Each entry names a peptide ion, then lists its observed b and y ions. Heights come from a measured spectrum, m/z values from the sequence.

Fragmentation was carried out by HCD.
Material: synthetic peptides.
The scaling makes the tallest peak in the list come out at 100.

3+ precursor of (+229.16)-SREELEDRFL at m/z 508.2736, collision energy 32
132.102 [16] [y(1)], 237.155 [20] [b(2)(2+)], 279.170 [15] [y(2)],
301.677 [17] [b(3)(2+)], 317.202 [3] [b(1)], 366.198 [45] [b(4)(2+)],
396.716 [3] [y(6)(2+)], 422.740 [15] [b(5)(2+)], 435.271 [44] [y(3)],
487.261 [48] [b(6)(2+)], 544.775 [100] [b(7)(2+)], 550.298 [38] [y(4)],
679.341 [48] [y(5)], 696.359 [4] [b(9)(2+)], 792.425 [28] [y(6)],
921.468 [7] [y(7)], 1050.510 [5] [y(8)]

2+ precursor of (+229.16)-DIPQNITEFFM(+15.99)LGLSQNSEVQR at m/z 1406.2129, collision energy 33
175.119 [12] [y(1)], 303.178 [7] [y(2)], 345.197 [79] [b(1)],
402.246 [10] [y(3)], 458.281 [100] [b(2)], 531.289 [3] [y(4)],
555.334 [5] [b(3)], 618.321 [7] [y(5)], 683.393 [12] [b(4)],
732.363 [5] [y(6)], 797.435 [22] [b(5)], 860.422 [5] [y(7)],
910.520 [24] [b(6)], 947.454 [19] [y(8)], 1011.567 [9] [b(7)],
1060.538 [5] [y(9)], 1117.560 [22] [y(10)], 1140.610 [16] [b(8)],
1177.576 [7] [y(20)(2+)], 1230.644 [9] [y(11)], 1287.678 [10] [b(9)],
1377.679 [3] [y(12)], 1434.747 [5] [b(10)], 1524.748 [3] [y(13)],
1671.816 [3] [y(14)]

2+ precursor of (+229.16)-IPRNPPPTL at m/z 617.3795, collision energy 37
132.102 [2] [y(1)], 233.150 [4] [y(2)], 330.202 [16] [y(3)],
343.254 [100] [b(1)], 355.729 [37] [b(4)(2+)], 404.256 [30] [b(5)(2+)],
427.255 [82] [y(4)], 440.307 [3] [b(2)], 452.782 [57] [b(6)(2+)],
501.308 [18] [b(7)(2+)], 524.308 [72] [y(5)], 551.832 [15] [b(8)(2+)],
596.408 [12] [b(3)], 638.351 [4] [y(6)], 710.451 [29] [b(4)],
794.452 [2] [y(7)], 807.504 [5] [b(5)], 891.505 [76] [y(8)]

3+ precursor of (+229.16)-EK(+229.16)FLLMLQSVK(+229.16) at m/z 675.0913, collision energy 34
238.176 [1] [y(2)(2+)], 345.721 [4] [y(4)(2+)], 358.739 [3] [b(2)(2+)],
359.213 [2] [b(1)], 376.276 [34] [y(1)], 402.263 [2] [y(5)(2+)],
432.273 [10] [b(3)(2+)], 475.344 [21] [y(2)], 488.815 [44] [b(4)(2+)],
545.357 [76] [b(5)(2+)], 562.376 [56] [y(3)], 610.878 [100] [b(6)(2+)],
667.420 [71] [b(7)(2+)], 690.435 [46] [y(4)], 731.449 [42] [b(8)(2+)],
774.965 [15] [b(9)(2+)], 803.519 [20] [y(5)], 824.499 [4] [b(10)(2+)],
833.031 [2] [y(10)(2+)], 863.539 [1] [b(3)], 934.559 [32] [y(6)],
976.623 [2] [b(4)], 1047.643 [5] [y(7)], 1089.707 [4] [b(5)],
1220.748 [3] [b(6)], 1333.832 [2] [b(7)]

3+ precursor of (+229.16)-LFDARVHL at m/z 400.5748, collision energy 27
132.102 [12] [y(1)], 269.161 [3] [y(2)], 298.187 [100] [y(5)(2+)],
343.254 [8] [b(1)], 368.229 [1] [y(3)], 416.748 [23] [b(5)(2+)],
466.282 [14] [b(6)(2+)], 490.323 [4] [b(2)], 534.811 [49] [b(7)(2+)],
595.367 [2] [y(5)], 605.350 [74] [b(3)], 710.394 [1] [y(6)],
857.463 [2] [y(7)]